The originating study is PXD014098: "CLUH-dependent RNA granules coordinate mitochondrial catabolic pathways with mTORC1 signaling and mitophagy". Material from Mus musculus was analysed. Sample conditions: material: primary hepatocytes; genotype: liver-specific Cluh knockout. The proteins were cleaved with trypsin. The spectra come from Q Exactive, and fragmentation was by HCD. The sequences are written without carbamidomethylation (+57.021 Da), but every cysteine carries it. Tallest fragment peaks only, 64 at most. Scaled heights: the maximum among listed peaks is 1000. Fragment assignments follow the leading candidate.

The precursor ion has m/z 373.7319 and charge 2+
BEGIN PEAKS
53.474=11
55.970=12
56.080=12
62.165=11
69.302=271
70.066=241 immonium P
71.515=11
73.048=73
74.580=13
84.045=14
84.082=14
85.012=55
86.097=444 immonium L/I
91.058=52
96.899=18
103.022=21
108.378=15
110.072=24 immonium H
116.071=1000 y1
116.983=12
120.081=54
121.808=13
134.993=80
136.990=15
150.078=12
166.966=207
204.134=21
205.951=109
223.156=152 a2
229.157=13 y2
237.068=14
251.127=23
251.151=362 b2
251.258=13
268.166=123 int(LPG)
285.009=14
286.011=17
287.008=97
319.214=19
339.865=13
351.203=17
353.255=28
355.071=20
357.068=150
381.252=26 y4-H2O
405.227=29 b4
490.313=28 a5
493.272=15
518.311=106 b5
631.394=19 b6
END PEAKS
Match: HLPGLLP, moderate, 80%
Observed mass: 745.449 Da